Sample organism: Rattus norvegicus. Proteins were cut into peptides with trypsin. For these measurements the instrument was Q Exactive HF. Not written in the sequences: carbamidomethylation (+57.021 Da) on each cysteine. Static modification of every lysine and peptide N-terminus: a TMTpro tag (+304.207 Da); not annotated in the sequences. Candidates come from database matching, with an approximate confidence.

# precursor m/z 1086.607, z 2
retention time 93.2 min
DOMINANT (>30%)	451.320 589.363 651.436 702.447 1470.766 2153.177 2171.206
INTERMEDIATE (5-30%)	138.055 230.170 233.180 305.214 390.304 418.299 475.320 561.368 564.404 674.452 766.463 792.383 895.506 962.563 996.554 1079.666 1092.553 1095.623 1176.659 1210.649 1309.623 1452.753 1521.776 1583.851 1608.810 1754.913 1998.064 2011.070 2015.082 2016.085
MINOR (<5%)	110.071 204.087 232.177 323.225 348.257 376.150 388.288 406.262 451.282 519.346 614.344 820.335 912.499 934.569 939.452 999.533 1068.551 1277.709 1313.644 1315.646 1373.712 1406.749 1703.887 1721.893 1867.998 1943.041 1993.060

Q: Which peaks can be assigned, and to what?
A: 702.447 (b4); 1470.766 (y10); 589.363 (b3); 451.320 (y1); 651.436 (y3); 418.299 (b1); 674.452 (a4); 996.554 (y6); 1095.623 (y7); 1521.776 (b11); 305.214 (tag ion); 766.463 (y4); 1176.659 (b8); 1210.649 (y8); 564.404 (y2); 895.506 (y5); 1754.913 (y13); 390.304 (a1); 475.320 (b2); 962.563 (b6); 1583.851 (y11); 1452.753 (y10-H2O); 561.368 (a3); 1608.810 (b12); 376.150 (int PYD); 1277.709 (b9); 1406.749 (b10); 1721.893 (b13); 1373.712 (y9); 934.569 (a6); 1703.887 (b13-H2O)

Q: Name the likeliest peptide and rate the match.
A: LGNLPYDVTEDSIK (firm, 99%)

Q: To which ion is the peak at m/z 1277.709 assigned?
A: The identity of the m/z 1277.709 peak is b9: the first 9 residues (LGNLPYDVT), charge 1+.